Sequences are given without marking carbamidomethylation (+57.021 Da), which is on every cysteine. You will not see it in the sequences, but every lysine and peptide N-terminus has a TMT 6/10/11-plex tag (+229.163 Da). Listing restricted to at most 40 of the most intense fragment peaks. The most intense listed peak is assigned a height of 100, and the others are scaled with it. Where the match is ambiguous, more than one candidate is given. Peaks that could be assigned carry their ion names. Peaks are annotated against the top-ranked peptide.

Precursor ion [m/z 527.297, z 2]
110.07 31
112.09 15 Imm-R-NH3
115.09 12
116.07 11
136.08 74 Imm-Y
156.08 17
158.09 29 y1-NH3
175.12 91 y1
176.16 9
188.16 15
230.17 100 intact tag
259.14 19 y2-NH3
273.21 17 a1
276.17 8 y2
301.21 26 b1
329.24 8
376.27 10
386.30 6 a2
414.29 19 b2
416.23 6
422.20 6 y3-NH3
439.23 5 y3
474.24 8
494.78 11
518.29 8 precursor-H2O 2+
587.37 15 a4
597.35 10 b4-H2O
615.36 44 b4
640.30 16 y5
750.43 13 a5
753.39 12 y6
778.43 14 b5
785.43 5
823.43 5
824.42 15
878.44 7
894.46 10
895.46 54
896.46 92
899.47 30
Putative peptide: AINSYTR
Confidence: near certain
Elemental formula: C43[13C]4H77N12[15N]O14
Theoretical neutral mass: 1052.5817 Da
Bond coverage: 5 of 6
Source protein: Acetyl-CoA acetyltransferase, mitochondrial (ACAT1, P24752)
Cleavage: one end was not made by the enzyme

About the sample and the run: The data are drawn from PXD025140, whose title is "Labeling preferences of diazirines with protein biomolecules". Sample source (organism): Homo sapiens. Sample details: strain: SK-N-SH; material: cells; extract: streptavidin enrichment of probe-labelled proteins, tryptic peptides; fraction: fraction 2. Enzymatic digestion was performed using trypsin. The spectra come from Orbitrap Fusion, and fragmentation was by HCD.